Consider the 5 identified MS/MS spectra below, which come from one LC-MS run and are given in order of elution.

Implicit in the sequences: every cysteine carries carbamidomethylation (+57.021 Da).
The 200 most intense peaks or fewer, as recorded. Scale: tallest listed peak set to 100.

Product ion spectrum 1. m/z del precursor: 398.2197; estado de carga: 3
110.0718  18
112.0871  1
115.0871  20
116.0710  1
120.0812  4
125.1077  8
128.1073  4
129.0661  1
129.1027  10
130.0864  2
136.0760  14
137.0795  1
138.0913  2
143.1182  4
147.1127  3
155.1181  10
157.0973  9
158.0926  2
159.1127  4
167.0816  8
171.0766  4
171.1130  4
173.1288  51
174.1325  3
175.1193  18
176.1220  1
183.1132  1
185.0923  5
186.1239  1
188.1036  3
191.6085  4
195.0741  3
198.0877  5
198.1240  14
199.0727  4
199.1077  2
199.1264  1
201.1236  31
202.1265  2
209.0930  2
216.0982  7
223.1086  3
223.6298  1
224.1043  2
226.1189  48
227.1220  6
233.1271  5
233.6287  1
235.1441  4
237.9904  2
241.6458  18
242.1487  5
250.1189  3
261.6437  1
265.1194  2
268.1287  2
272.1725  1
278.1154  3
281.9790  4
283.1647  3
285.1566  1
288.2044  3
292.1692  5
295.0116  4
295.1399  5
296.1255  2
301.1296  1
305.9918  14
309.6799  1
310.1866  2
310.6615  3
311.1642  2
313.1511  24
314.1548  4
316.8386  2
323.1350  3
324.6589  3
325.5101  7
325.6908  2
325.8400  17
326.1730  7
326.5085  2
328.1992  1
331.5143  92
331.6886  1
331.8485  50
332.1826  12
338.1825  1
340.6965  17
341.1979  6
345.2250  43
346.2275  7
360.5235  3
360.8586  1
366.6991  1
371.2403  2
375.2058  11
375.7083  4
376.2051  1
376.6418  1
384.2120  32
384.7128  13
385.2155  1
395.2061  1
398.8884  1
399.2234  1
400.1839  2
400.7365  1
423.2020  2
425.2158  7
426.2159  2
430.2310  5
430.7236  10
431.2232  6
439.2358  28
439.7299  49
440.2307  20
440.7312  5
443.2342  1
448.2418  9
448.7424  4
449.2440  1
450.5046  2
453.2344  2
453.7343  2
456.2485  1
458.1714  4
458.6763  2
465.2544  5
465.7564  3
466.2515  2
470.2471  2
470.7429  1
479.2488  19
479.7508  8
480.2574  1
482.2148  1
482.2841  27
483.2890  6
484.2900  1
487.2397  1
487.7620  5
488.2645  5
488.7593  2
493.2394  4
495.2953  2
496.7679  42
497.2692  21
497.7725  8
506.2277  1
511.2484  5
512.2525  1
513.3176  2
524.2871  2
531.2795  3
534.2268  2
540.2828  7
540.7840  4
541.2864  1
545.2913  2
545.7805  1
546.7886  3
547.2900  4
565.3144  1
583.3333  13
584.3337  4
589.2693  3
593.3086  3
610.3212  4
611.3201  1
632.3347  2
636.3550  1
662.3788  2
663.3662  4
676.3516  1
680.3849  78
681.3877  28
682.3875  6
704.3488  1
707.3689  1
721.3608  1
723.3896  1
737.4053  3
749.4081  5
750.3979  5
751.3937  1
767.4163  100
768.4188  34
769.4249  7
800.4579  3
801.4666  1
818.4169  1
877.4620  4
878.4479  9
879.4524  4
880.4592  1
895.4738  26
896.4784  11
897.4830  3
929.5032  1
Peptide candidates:
- LSPQSPTHGLR (0.99)
Elemental formula: C51H85N17O16
Protein: Protein fuzzy homolog (FUZ, Q9BT04)
Peak annotations: 110.0718 -> imm H, 112.0871 -> imm R-NH3, 143.1182 -> int. GL-CO, 157.0973 -> int. SP-CO, 158.0926 -> y1-NH3, 167.0816 -> int. SP-H2O, 171.1130 -> int. GL, 173.1288 -> a2, 174.1325 -> a2 iso1, 175.1193 -> y1, 176.1220 -> y1 iso1, 183.1132 -> b2-H2O, 185.0923 -> int. SP, 188.1036 -> int. QS-CO, 198.0877 -> int. QS-H2O, 198.1240 -> int. PQ-CO, 199.1077 -> int. PT, 199.1264 -> int. PQ-CO iso1, 201.1236 -> b2, 202.1265 -> b2 iso1, 216.0982 -> int. QS, 226.1189 -> int. PQ, 227.1220 -> int. PQ iso1, 241.6458 -> y4++, 242.1487 -> y4++ iso1, 283.1647 -> y5-H2O++, 288.2044 -> y2, 292.1692 -> y5++, 295.1399 -> int. SPQ-H2O, 313.1511 -> int. SPQ, 314.1548 -> int. SPQ iso1, 328.1992 -> y3-NH3, 331.5143 -> y9+++, 331.6886 -> y6-H2O++, 331.8485 -> y9+++ iso1, 332.1826 -> y9+++ iso2, 340.6965 -> y6++, 341.1979 -> y6++ iso1, 345.2250 -> y3, 346.2275 -> y3 iso1, 360.5235 -> y10+++, 360.8586 -> y10+++ iso1, 375.2058 -> y7-H2O++, 375.7083 -> y7-H2O++ iso1, 384.2120 -> y7++, 384.7128 -> y7++ iso1, 385.2155 -> y7++ iso2, 400.1839 -> int. SPQS, 423.2020 -> int. SPTH, 439.2358 -> y8-H2O++, 439.7299 -> y8-NH3++, 440.2307 -> y8-NH3++ iso1, 440.7312 -> y8-NH3++ iso2, 448.2418 -> y8++, 448.7424 -> y8++ iso1, 449.2440 -> y8++ iso2, 465.2544 -> y4-NH3, 482.2841 -> y4, 483.2890 -> y4 iso1, 484.2900 -> y4 iso2, 487.7620 -> y9-H2O++, 488.2645 -> y9-H2O++ iso1, 496.7679 -> y9++, 497.2692 -> y9++ iso1, 497.7725 -> y9++ iso2, 511.2484 -> int. PQSPT, 512.2525 -> int. PQSPT iso1, 531.2795 -> y10-H2O++, 540.2828 -> y10++, 540.7840 -> y10++ iso1, 541.2864 -> y10++ iso2, 583.3333 -> y5, 584.3337 -> y5 iso1, 610.3212 -> b6, 611.3201 -> b6 iso1, 662.3788 -> y6-H2O, 680.3849 -> y6, 681.3877 -> y6 iso1, 682.3875 -> y6 iso2, 749.4081 -> y7-H2O, 767.4163 -> y7, 768.4188 -> y7 iso1, 769.4249 -> y7 iso2, 877.4620 -> y8-H2O, 878.4479 -> y8-NH3, 879.4524 -> y8-NH3 iso1, 880.4592 -> y8-NH3 iso2, 895.4738 -> y8, 896.4784 -> y8 iso1, 897.4830 -> y8 iso2

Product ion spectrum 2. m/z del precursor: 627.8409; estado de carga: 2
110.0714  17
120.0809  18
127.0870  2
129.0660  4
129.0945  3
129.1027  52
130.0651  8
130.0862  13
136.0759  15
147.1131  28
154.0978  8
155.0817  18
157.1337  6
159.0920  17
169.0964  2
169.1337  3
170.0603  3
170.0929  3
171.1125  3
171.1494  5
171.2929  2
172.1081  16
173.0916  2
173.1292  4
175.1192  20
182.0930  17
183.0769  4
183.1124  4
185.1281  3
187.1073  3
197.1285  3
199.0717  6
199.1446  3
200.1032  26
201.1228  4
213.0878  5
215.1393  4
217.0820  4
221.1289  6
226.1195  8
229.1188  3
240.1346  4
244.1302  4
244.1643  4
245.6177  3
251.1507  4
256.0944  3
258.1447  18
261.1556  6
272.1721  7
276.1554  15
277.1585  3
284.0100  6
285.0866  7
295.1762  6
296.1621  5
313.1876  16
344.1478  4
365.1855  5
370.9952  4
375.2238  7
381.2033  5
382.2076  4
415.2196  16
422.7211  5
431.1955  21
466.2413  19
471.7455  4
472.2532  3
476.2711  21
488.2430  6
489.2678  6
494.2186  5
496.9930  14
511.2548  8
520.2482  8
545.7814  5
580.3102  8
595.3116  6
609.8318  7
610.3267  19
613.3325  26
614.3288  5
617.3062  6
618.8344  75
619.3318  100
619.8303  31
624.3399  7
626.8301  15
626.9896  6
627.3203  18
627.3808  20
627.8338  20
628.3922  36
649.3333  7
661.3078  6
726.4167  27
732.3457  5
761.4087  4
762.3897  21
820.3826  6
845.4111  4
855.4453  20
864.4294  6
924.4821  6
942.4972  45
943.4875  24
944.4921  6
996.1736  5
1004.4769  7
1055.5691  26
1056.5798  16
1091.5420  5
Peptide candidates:
- QALSELHTVEK (0.99)
Elemental formula: C54H91N15O19
Protein: E3 ubiquitin-protein ligase UBR4 (UBR4, Q5T4S7)
Peak annotations: 110.0714 -> imm H, 129.1027 -> y1-H2O, 130.0862 -> y1-NH3, 147.1131 -> y1, 157.1337 -> int. AL-CO, 172.1081 -> a2, 173.1292 -> int. LS-CO, 182.0930 -> b2-H2O, 183.0769 -> b2-NH3, 183.1124 -> int. LS-H2O, 185.1281 -> int. AL, 199.0717 -> int. SE-H2O, 200.1032 -> b2, 201.1228 -> int. LS, 217.0820 -> int. SE, 229.1188 -> int. VE, 251.1507 -> int. LH, 258.1447 -> y2-H2O, 276.1554 -> y2, 277.1585 -> y2 iso1, 295.1762 -> b3-H2O, 296.1621 -> b3-NH3, 313.1876 -> b3, 375.2238 -> y3, 381.2033 -> b7-H2O++, 471.7455 -> y8++, 476.2711 -> y4, 511.2548 -> b5-H2O, 545.7814 -> b10-H2O++, 595.3116 -> y5-H2O, 613.3325 -> y5, 618.8344 -> prec-H2O++, 619.3318 -> prec-NH3++, 619.8303 -> prec-NH3++ iso1, 624.3399 -> b6-H2O, 627.8338 -> prec++, 726.4167 -> y6, 762.3897 -> b7-NH3, 855.4453 -> y7, 924.4821 -> y8-H2O, 942.4972 -> y8, 1055.5691 -> y9, 1056.5798 -> y9 iso1, 1091.5420 -> b10-NH3

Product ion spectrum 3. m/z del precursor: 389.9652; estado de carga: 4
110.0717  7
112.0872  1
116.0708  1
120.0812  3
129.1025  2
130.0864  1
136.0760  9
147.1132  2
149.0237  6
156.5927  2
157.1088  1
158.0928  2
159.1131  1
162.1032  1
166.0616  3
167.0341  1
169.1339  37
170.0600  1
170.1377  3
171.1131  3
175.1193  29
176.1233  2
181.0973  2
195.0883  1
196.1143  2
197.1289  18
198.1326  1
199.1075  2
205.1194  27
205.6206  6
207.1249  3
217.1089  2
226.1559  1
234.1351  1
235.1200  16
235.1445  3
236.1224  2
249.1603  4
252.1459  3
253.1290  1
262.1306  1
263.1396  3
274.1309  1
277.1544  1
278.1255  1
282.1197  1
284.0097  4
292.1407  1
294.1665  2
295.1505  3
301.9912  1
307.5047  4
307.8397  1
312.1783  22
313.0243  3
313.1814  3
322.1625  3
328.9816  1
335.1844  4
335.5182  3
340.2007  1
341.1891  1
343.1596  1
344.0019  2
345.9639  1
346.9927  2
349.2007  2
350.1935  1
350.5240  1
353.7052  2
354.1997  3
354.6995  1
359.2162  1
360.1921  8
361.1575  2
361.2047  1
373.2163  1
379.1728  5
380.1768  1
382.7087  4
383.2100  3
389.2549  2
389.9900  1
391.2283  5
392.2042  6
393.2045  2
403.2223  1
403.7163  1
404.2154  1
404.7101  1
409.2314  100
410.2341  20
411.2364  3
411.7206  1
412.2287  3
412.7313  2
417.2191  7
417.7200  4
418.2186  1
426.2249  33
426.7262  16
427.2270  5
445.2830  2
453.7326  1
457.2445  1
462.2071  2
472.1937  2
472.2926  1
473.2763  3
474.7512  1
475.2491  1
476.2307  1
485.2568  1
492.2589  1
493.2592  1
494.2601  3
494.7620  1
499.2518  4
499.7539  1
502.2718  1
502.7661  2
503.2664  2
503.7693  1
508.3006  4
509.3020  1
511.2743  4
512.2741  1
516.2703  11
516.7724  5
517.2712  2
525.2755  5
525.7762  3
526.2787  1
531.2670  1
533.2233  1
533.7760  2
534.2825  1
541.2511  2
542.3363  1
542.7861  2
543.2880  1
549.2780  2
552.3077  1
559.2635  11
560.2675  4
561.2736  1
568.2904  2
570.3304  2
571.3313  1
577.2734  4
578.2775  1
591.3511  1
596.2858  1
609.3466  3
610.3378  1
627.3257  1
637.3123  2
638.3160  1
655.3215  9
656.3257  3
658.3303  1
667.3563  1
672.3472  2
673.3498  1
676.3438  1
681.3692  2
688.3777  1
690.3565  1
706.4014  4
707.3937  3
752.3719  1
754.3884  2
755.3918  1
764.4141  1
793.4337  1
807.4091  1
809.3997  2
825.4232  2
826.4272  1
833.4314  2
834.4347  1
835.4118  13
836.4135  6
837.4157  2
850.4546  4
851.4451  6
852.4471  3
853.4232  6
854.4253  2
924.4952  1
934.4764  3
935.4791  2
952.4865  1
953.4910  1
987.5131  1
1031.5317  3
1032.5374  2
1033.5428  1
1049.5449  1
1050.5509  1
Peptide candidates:
- PVYLPHGSPTVPHR (0.99)
Elemental formula: C72H109N21O18
Protein: Protein fuzzy homolog (FUZ, Q9BT04)
Peak annotations: 110.0717 -> imm H, 112.0872 -> imm R-NH3, 136.0760 -> imm Y, 156.5927 -> y2++, 157.1088 -> y1-H2O, 158.0928 -> y1-NH3, 169.1339 -> a2, 170.1377 -> a2 iso1, 171.1131 -> int. PT-CO, 175.1193 -> y1, 176.1233 -> y1 iso1, 181.0973 -> int. PT-H2O, 195.0883 -> int. HG, 197.1289 -> b2, 198.1326 -> b2 iso1, 199.1075 -> int. PT, 205.1194 -> y3++, 205.6206 -> y3++ iso1, 207.1249 -> int. PH-CO, 235.1200 -> int. PH, 235.1445 -> int. VY-CO, 236.1224 -> int. PH iso1, 249.1603 -> int. YL-CO, 263.1396 -> int. VY, 277.1544 -> int. YL, 282.1197 -> int. HGS, 292.1407 -> int. PHG, 294.1665 -> y2-H2O, 295.1505 -> y2-NH3, 312.1783 -> y2, 313.1814 -> y2 iso1, 343.1596 -> int. GSPT, 353.7052 -> y6++, 354.1997 -> b6++, 354.6995 -> b6++ iso1, 360.1921 -> b3, 379.1728 -> int. PHGS, 380.1768 -> int. PHGS iso1, 382.7087 -> b7++, 383.2100 -> b7++ iso1, 392.2042 -> y3-NH3, 393.2045 -> y3-NH3 iso1, 409.2314 -> y3, 410.2341 -> y3 iso1, 411.2364 -> y3 iso2, 417.2191 -> b8-H2O++, 417.7200 -> b8-H2O++ iso1, 418.2186 -> b8-H2O++ iso2, 426.2249 -> b8++, 426.7262 -> b8++ iso1, 427.2270 -> b8++ iso2, 445.2830 -> a4, 473.2763 -> b4, 474.7512 -> b9++, 485.2568 -> y9-H2O++, 494.2601 -> y9++, 494.7620 -> y9++ iso1, 508.3006 -> y4, 509.3020 -> y4 iso1, 516.2703 -> b10-H2O++, 516.7724 -> b10-H2O++ iso1, 517.2712 -> b10-H2O++ iso2, 525.2755 -> b10++, 525.7762 -> b10++ iso1, 526.2787 -> b10++ iso2, 542.3363 -> a5, 542.7861 -> y10++, 543.2880 -> y10++ iso1, 570.3304 -> b5, 571.3313 -> b5 iso1, 577.2734 -> int. PHGSPT, 578.2775 -> int. PHGSPT iso1, 609.3466 -> y5, 672.3472 -> y12-NH3++, 706.4014 -> y6, 707.3937 -> b6, 764.4141 -> b7, 793.4337 -> y7, 833.4314 -> b8-H2O, 834.4347 -> b8-H2O iso1, 850.4546 -> y8, 851.4451 -> b8, 852.4471 -> b8 iso1, 987.5131 -> y9, 1031.5317 -> b10-H2O, 1032.5374 -> b10-H2O iso1, 1033.5428 -> b10-H2O iso2, 1049.5449 -> b10, 1050.5509 -> b10 iso1

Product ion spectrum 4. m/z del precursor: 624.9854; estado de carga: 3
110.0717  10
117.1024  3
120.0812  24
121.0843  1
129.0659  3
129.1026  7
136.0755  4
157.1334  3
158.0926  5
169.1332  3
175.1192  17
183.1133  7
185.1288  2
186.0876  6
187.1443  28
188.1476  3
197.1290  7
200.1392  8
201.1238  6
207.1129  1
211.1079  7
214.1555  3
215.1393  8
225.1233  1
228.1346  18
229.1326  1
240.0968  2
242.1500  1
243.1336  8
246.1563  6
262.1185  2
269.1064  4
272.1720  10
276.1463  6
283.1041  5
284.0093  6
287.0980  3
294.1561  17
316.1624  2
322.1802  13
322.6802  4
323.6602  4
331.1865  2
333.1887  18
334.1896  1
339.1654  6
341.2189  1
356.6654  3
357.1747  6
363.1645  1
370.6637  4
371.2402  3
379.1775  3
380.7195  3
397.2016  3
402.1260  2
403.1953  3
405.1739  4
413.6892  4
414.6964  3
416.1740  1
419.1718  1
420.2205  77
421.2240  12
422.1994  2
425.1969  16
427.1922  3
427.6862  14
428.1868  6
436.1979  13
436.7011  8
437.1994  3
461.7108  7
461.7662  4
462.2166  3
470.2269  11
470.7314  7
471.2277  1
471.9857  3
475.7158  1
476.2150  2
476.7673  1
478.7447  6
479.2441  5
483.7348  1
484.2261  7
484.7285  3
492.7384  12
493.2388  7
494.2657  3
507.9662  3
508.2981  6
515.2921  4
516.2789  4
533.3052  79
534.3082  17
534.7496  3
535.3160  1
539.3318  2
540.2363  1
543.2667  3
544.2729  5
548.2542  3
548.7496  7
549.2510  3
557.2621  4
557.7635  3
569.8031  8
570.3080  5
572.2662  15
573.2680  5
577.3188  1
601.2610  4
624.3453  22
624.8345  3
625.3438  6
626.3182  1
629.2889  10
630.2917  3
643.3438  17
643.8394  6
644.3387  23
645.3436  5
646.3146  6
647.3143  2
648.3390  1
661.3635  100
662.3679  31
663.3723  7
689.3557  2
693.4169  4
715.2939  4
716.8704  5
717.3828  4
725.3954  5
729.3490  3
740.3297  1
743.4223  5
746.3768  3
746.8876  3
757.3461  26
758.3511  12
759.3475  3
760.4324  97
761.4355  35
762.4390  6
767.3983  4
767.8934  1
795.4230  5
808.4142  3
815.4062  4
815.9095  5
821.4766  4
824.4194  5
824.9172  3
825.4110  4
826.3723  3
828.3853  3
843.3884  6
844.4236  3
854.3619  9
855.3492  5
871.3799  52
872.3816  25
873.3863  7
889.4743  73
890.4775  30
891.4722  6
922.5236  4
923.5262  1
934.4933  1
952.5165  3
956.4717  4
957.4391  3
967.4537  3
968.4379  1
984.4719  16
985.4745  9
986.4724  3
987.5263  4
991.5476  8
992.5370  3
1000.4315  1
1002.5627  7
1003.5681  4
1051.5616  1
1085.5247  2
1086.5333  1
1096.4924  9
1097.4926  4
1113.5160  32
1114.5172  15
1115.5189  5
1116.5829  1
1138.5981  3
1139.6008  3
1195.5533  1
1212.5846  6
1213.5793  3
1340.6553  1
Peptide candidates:
- GVHMFGQNLEVQLSSAR (0.99)
Elemental formula: C80H129N25O25S
Protein: Protein fuzzy homolog (FUZ, Q9BT04)
Peak annotations: 110.0717 -> imm H, 120.0812 -> imm F, 121.0843 -> imm F iso1, 129.1026 -> a2, 158.0926 -> y1-NH3, 175.1192 -> y1, 183.1133 -> int. LS-H2O, 186.0876 -> int. GQ, 200.1392 -> int. NL-CO, 201.1238 -> int. LS, 214.1555 -> int. QL-CO, 215.1393 -> int. LE-CO, 225.1233 -> int. LE-H2O, 228.1346 -> int. NL, 229.1326 -> y2-NH3, 242.1500 -> int. QL, 243.1336 -> int. LE, 246.1563 -> y2, 269.1064 -> int. HM, 276.1463 -> b3-H2O, 294.1561 -> b3, 316.1624 -> y3-NH3, 322.1802 -> y6-H2O++, 322.6802 -> y6-H2O++ iso1, 331.1865 -> y6++, 333.1887 -> y3, 334.1896 -> y3 iso1, 339.1654 -> int. NLE-H2O, 341.2189 -> int. VQL, 357.1747 -> int. NLE, 370.6637 -> b7-NH3++, 379.1775 -> b7++, 380.7195 -> y7++, 397.2016 -> a4, 403.1953 -> y4-NH3, 416.1740 -> int. HMF, 420.2205 -> y4, 421.2240 -> y4 iso1, 425.1969 -> b4, 427.1922 -> b8-H2O++, 427.6862 -> b8-NH3++, 428.1868 -> b8-NH3++ iso1, 436.1979 -> b8++, 436.7011 -> b8++ iso1, 437.1994 -> b8++ iso2, 483.7348 -> b9-H2O++, 484.2261 -> b9-NH3++, 484.7285 -> b9-NH3++ iso1, 492.7384 -> b9++, 493.2388 -> b9++ iso1, 515.2921 -> y5-H2O, 516.2789 -> y5-NH3, 533.3052 -> y5, 534.3082 -> y5 iso1, 535.3160 -> y5 iso2, 544.2729 -> a5, 548.2542 -> b10-H2O++, 548.7496 -> b10-NH3++, 549.2510 -> b10-NH3++ iso1, 557.2621 -> b10++, 557.7635 -> b10++ iso1, 572.2662 -> b5, 573.2680 -> b5 iso1, 629.2889 -> b6, 630.2917 -> b6 iso1, 644.3387 -> y6-NH3, 645.3436 -> y6-NH3 iso1, 661.3635 -> y6, 662.3679 -> y6 iso1, 663.3723 -> y6 iso2, 729.3490 -> a7, 757.3461 -> b7, 758.3511 -> b7 iso1, 759.3475 -> b7 iso2, 760.4324 -> y7, 761.4355 -> y7 iso1, 762.4390 -> y7 iso2, 854.3619 -> b8-NH3, 889.4743 -> y8, 890.4775 -> y8 iso1, 956.4717 -> a9, 967.4537 -> b9-NH3, 984.4719 -> b9, 985.4745 -> b9 iso1, 986.4724 -> b9 iso2, 1002.5627 -> y9, 1003.5681 -> y9 iso1, 1085.5247 -> a10, 1086.5333 -> a10 iso1, 1096.4924 -> b10-NH3, 1097.4926 -> b10-NH3 iso1, 1113.5160 -> b10, 1114.5172 -> b10 iso1, 1115.5189 -> b10 iso2, 1195.5533 -> b11-NH3, 1212.5846 -> b11, 1213.5793 -> b11 iso1, 1340.6553 -> b12

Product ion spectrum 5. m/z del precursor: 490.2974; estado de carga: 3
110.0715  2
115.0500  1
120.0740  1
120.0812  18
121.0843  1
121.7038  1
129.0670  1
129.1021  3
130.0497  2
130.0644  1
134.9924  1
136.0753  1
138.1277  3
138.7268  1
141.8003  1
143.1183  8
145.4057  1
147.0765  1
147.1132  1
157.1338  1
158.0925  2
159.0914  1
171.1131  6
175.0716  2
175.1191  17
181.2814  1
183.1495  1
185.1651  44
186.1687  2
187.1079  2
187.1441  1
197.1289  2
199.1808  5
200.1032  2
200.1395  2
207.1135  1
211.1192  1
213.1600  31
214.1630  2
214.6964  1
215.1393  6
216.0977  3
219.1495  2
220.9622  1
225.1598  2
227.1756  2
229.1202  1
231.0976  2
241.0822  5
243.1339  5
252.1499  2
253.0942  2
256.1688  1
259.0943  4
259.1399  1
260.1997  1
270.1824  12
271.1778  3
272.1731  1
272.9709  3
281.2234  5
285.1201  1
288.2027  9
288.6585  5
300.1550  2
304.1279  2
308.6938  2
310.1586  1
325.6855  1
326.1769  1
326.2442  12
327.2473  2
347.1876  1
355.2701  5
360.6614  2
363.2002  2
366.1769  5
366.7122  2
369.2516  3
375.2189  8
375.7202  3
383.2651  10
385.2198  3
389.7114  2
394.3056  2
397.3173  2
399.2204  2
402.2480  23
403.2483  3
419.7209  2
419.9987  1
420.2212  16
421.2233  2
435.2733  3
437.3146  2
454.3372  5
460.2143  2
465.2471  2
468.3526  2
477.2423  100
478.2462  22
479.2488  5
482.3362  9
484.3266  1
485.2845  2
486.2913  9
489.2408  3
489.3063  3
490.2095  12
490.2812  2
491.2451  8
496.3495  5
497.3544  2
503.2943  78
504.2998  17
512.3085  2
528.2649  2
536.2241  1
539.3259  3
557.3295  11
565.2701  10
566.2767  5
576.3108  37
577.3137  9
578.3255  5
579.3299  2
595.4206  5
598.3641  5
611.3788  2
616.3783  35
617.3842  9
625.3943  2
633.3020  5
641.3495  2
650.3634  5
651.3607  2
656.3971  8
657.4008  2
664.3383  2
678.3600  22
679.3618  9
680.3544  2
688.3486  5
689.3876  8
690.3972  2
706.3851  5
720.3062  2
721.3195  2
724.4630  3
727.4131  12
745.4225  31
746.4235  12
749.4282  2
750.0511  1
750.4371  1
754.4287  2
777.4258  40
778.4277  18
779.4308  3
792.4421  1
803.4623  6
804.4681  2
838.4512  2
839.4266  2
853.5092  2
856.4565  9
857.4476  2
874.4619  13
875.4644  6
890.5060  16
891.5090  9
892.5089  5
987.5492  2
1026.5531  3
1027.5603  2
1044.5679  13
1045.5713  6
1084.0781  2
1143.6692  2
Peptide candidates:
- VLLVGLEELTNIR (0.99)
Elemental formula: C66H117N17O20
Protein: Protein fuzzy homolog (FUZ, Q9BT04)
Peak annotations: 143.1183 -> int. GL-CO, 158.0925 -> y1-NH3, 171.1131 -> int. GL, 175.1191 -> y1, 185.1651 -> a2, 186.1687 -> a2 iso1, 187.1441 -> int. LT-CO, 197.1289 -> int. LT-H2O, 199.1808 -> int. LL-CO, 213.1600 -> b2, 214.1630 -> b2 iso1, 215.1393 -> int. LT, 216.0977 -> int. TN, 227.1756 -> int. LL, 231.0976 -> int. EE-CO, 241.0822 -> int. EE-H2O, 243.1339 -> int. LE, 252.1499 -> y4++, 259.0943 -> int. EE, 270.1824 -> int. LVG, 271.1778 -> y2-NH3, 288.2027 -> y2, 300.1550 -> int. GLE, 308.6938 -> y5++, 326.2442 -> b3, 327.2473 -> b3 iso1, 383.2651 -> int. LLVG, 385.2198 -> y3-NH3, 402.2480 -> y3, 403.2483 -> y3 iso1, 454.3372 -> a5, 482.3362 -> b5, 485.2845 -> y4-H2O, 503.2943 -> y4, 504.2998 -> y4 iso1, 595.4206 -> b6, 598.3641 -> y5-H2O, 616.3783 -> y5, 617.3842 -> y5 iso1, 724.4630 -> b7, 727.4131 -> y6-H2O, 745.4225 -> y6, 746.4235 -> y6 iso1, 853.5092 -> b8, 856.4565 -> y7-H2O, 857.4476 -> y7-NH3, 874.4619 -> y7, 875.4644 -> y7 iso1, 987.5492 -> y8, 1026.5531 -> y9-H2O, 1027.5603 -> y9-H2O iso1, 1044.5679 -> y9, 1045.5713 -> y9 iso1

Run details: Organism(s): Homo sapiens. Fragmentation was done with HCD.